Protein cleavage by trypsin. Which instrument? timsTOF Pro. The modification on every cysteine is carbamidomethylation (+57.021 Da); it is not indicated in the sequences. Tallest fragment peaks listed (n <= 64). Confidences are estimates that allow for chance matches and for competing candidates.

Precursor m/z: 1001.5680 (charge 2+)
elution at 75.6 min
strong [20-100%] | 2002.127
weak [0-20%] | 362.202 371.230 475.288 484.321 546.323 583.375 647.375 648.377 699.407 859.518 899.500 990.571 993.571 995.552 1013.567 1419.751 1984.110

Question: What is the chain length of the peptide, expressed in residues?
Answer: 18 residues.

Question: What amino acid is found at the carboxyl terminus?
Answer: Residue: lysine (K).

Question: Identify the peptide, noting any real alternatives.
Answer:
1. IKELVDNSLMLVTALNTK 0.99

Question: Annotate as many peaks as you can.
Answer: precursor at 2002.127, y8 at 859.518, b5 at 583.375, y6 at 647.375, b3 at 371.230, b9-NH3 at 995.552, y5 at 546.323, y9 at 990.571, y3 at 362.202, y4 at 475.288, y13 at 1419.751, b4 at 484.321, b8 at 899.500

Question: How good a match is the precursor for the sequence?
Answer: The calculated m/z is 1001.5663, so the error is +1.7 ppm.

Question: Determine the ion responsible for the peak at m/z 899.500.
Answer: The peak at m/z 899.500 is assigned to b8, which represents the first 8 residues (IKELVDNS), charge 1+.

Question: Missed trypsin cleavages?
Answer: 1 found, after K2.